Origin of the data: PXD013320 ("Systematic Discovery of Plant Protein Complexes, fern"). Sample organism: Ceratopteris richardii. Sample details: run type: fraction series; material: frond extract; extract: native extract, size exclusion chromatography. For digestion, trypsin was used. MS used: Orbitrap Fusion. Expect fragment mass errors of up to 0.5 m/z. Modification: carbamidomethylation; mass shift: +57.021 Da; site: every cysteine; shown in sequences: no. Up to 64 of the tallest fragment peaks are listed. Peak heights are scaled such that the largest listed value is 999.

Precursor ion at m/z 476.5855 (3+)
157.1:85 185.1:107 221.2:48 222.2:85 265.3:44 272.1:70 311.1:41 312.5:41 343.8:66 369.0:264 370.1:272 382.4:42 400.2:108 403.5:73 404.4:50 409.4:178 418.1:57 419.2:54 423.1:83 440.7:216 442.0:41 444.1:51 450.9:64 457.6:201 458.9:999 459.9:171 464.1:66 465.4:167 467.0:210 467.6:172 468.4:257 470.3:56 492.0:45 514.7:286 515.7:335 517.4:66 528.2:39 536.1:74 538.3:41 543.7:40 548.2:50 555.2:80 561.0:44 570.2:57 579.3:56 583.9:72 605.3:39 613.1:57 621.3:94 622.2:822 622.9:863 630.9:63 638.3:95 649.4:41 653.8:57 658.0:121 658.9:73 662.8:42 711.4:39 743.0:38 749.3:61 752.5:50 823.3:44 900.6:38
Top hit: LASQPAMNTNKPR
How sure: 0.90
Chemical formula: C59H102N20O19S | Share of listed intensity explained: 18% | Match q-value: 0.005 | Source protein: Uncharacterized protein (KP509_03G089700, A0A8T2V939) | Location: 173-185 | Neutral mass: 1426.735 Da
Fragment ions: y11^2 = 622.2; y9^2 or b10^2 = 514.7; y12^2 = 658.0; y3 or b4 = 400.2; b2 = 185.1; a2 or y1-H2O = 157.1